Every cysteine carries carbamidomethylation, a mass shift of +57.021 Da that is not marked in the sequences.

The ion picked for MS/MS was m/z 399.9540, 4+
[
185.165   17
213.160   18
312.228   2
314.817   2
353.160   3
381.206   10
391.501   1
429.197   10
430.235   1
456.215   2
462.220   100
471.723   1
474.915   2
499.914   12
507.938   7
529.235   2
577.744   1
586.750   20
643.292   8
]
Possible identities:
* VLVLDDTN[Deamidated]HERER (very likely)
PTMs: deamidation on N8; Chemical formula: C66H109N21O25; Precursor mass error: -2.2 ppm; Intensity explained: 90%; Protein match: 2',3'-cyclic-nucleotide 3'-phosphodiesterase (Cnp, P16330); Neutral mass: 1595.787 Da; Residues whose order the peaks leave open: T7-R13
Fragment annotation: 471.723 y7 2+ | 314.817 y7 3+ | 529.235 y8 2+ | 353.160 y8 3+ | 586.750 y9 2+ | 391.501 y9 3+ | 643.292 y10 2+ | 429.197 y10 3+ | 462.220 y11 3+ | 499.914 y12 3+ | 213.160 b2 | 312.228 b3 | 577.744 y9-H2O 2+ | 185.165 a2

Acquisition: Organism: Mus musculus. Conditions of this sample: run type: fraction series; strain: C57BL/6; material: hippocampus; extract: synaptosome fraction; treatment: DSSO cross-linking; fraction: SCX fraction 18. Proteolysis was carried out with trypsin. Measured on LTQ Orbitrap Elite (CID).